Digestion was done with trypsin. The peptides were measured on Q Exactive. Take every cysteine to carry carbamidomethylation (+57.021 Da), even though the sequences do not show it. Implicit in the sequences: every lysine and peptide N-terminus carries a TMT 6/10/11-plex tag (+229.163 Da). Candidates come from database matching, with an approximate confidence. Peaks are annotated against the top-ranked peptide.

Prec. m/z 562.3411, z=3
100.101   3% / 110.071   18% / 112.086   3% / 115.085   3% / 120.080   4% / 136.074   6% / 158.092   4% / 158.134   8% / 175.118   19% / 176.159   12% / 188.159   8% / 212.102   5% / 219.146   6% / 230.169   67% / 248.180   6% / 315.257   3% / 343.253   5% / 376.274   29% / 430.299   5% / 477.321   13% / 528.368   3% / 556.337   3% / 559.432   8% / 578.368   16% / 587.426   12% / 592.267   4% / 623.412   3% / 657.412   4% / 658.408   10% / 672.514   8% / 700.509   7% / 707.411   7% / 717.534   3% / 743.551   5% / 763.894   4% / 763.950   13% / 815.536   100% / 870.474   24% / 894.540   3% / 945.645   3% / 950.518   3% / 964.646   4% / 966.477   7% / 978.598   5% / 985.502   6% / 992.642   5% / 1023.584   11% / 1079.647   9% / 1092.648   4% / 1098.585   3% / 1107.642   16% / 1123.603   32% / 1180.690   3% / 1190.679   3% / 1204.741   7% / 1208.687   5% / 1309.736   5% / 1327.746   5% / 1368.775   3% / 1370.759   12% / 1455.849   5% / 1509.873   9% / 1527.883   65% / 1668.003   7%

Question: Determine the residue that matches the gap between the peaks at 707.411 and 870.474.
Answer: Observed difference: 163.063. Matching residue: tyrosine (Y). Residue mass: 163.063.

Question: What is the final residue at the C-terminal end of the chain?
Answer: Lysine, symbol K.

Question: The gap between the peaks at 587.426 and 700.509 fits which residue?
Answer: Observed 113.083, residue mass 113.084, matched to leucine or isoleucine (L/I).

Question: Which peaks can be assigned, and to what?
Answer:
mz,ion
136.074,imm(Y)
230.169,intact tag
376.274,y1+
477.321,y2+
556.337,p-H2O+++
559.432,a1+
578.368,y3+
587.426,b1+
672.514,a2+
700.509,b2+
707.411,y4+
815.536,b3+
870.474,y5+
978.598,b4+
985.502,y6+
1079.647,a5+
1098.585,y7+
1107.642,b5+
1180.690,a6+
1190.679,b6-H2O+
1208.687,b6+
1309.736,b7+

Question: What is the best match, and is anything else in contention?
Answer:
  KLDYETTK, 99%

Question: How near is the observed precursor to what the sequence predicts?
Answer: The calculated m/z equals 562.3411; accordingly, the error equals -0.1 ppm.

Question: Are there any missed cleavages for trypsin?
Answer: Cleavage was missed after K1, for a total of 1.